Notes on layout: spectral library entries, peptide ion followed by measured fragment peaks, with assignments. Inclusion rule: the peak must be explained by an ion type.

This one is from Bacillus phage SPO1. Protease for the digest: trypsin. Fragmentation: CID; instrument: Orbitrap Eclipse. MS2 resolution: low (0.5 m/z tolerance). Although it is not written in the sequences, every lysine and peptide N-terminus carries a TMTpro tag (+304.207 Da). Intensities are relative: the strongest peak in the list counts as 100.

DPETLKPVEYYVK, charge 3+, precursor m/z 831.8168
420.06 | 41 "b1"
421.01 | 4 "b1 isotope"
451.12 | 18 "y1"
452.17 | 2 "y1 isotope"
550.10 | 8 "y2"
646.76 | 60 "b6^2+"
713.18 | 11 "y3"
714.24 | 3 "y3 isotope"
744.74 | 13 "b8^2+"
809.65 | 13 "b9^2+"
817.48 | 4 "y8^2+"
860.11 | 2 "b5"
876.21 | 12 "y4"
877.22 | 6 "y4 isotope"
890.80 | 12 "b10^2+"
924.38 | 10 "y10^2+"
972.42 | 18 "b11^2+"
1021.99 | 18 "b12^2+"
1037.60 | 100 "y12^2+"
1201.24 | 32 "y7"
1202.27 | 17 "y7 isotope"
1292.33 | 3 "b6"
1293.30 | 2 "b6 isotope"
ID confidence: 0.99